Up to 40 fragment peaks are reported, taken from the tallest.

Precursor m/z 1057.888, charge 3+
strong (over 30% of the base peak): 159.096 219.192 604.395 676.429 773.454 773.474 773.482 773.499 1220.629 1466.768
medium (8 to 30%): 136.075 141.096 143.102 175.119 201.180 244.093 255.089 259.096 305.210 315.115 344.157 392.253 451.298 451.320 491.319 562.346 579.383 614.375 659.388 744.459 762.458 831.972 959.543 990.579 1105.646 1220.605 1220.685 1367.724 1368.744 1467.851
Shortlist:
- (+304.21)-SVIGTIDDDFVC(+57.02)ATLDWWPPQK(+304.21) (confidence 0.99)
Formula: C131[13C]14H219N33[15N]2O42S
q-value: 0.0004
Order not fixed by the main ion series: S1-V2, G4-T5, I6-D7, C12-W17
Matched peaks: intact tag at 305.210, y(1) at 451.320, b(2) at 491.319, y(2)-NH3 at 562.346, y(2) at 579.383, b(3) at 604.395, y(3) at 676.429, b(5)-H2O at 744.459, b(5) at 762.458, y(4) at 773.482, y(5) at 959.543, b(7) at 990.579, b(9) at 1220.629, b(10) at 1367.724, b(11) at 1466.768

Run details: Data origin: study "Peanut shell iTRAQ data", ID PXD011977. Species of origin: Arachis hypogaea. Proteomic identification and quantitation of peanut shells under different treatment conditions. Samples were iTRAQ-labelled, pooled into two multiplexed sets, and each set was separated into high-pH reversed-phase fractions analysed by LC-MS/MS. Sample conditions: run type: fraction series; material: shell; extract: high-pH reversed-phase peptide fraction; itraq channels: mixed treatment conditions. The proteins underwent trypsin digestion. Acquisition was done on TripleTOF 5600.